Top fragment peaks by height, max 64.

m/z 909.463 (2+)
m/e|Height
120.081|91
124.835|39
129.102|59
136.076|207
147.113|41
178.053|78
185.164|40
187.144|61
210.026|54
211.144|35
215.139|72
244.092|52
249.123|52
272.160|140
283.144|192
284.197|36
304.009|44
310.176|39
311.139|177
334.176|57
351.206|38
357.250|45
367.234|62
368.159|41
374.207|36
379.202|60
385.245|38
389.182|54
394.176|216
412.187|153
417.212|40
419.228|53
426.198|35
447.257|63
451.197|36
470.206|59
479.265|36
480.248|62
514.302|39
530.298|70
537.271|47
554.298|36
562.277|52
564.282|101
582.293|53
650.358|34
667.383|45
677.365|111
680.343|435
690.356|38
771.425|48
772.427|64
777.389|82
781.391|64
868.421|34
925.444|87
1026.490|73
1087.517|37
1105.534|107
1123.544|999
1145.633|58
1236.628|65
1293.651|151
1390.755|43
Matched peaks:
120.081  Imm-F
129.102  y1-H2O
136.076  Imm-Y
147.113  y1
187.144  int(TL-CO)
211.144  int(LP)
215.139  int(TL)
249.123  int(FT)
272.160  int(TLG)
283.144  a2
284.197  int(LGL)
310.176  y2
311.139  b2
385.245  int(TLGL)
394.176  b3-H2O
412.187  b3
419.228  int(FTLG)
426.198  y8-NH3++
470.206  y4
554.298  a5
562.277  y11++
564.282  b5-H2O
582.293  b5
677.365  b6-H2O
680.343  y6
781.391  y7
868.421  y8
925.444  y9
1026.490  y10
1105.534  y11-H2O
1123.544  y11
1236.628  y12
1293.651  y13
Rank 1: YFTLGLPTGSTPLGCYK
Certainty: 99%
Runners-up: -
Intensity explained: 73%; Bonds covered: 13 of 16; Observed mass: 1816.911 Da; Order taken from the database: Y1-F2, P12-L13, G14-C15

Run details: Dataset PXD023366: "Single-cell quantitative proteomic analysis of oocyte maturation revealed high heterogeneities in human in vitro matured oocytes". Organism of origin: Homo sapiens. The sample: material: oocyte (single cell); time: germinal vesicle stage; treatment: none (immature). The enzyme used for digestion was trypsin. Acquisition details: instrument Q Exactive HF, fragmentation HCD.